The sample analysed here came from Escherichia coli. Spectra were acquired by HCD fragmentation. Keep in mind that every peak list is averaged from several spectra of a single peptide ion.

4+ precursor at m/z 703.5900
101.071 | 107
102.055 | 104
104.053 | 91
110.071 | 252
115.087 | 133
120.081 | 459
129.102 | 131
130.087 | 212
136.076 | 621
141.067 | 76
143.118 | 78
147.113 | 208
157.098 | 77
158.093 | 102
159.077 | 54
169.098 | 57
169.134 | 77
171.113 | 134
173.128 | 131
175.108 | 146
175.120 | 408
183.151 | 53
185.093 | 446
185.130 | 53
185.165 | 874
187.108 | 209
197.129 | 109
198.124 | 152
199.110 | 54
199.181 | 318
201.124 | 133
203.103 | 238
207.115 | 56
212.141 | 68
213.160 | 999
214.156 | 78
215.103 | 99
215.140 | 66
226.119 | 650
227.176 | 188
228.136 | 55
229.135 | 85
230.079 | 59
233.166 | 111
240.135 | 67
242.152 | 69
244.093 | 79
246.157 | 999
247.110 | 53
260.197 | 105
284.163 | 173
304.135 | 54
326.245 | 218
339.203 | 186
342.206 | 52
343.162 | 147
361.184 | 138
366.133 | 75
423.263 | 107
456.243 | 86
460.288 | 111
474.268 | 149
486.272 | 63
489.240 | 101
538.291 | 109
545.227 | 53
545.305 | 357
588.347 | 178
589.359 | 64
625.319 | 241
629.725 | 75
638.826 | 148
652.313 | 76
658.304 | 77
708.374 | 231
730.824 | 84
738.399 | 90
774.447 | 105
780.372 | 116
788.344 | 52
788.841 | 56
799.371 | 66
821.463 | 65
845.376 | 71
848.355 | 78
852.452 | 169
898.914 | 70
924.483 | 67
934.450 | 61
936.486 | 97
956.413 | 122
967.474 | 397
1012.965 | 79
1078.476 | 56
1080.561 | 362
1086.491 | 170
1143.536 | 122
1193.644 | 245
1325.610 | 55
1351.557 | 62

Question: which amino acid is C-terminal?
That is arginine (R).

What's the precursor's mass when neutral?
Taking the proton mass 1.00728 off the m/z and then multiplying by 4 gives 2810.331 Da.

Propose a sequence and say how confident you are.
* TTVPQIFIDAQHIGGC(+57.02)DDLYALDAR plus a sodium ion in place of a proton (+21.982 Da), site not determined	high, 99%

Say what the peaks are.
101.071 imm Q | 110.071 imm H | 120.081 imm F | 136.076 imm Y | 158.093 y1-NH3 | 175.108 a2 | 175.120 y1 | 185.093 b2-H2O | 203.103 b2 | 228.136 int(IGG) | 229.135 y2-NH3 | 246.157 y2 | 284.163 b3-H2O | 339.203 int(PQI) | 343.162 y3-H2O | 361.184 y3 | 366.133 int(D(+21.98)DL) | 456.243 y4-H2O | 474.268 y4 | 486.272 int(PQIF) | 545.305 y5 | 708.374 y6 | 730.824 y13²⁺ | 799.371 y14²⁺ | 821.463 y7 | 898.914 y16²⁺ | 936.486 y8 | 956.413 y17²⁺ | 1012.965 y18²⁺ | 1086.491 y19²⁺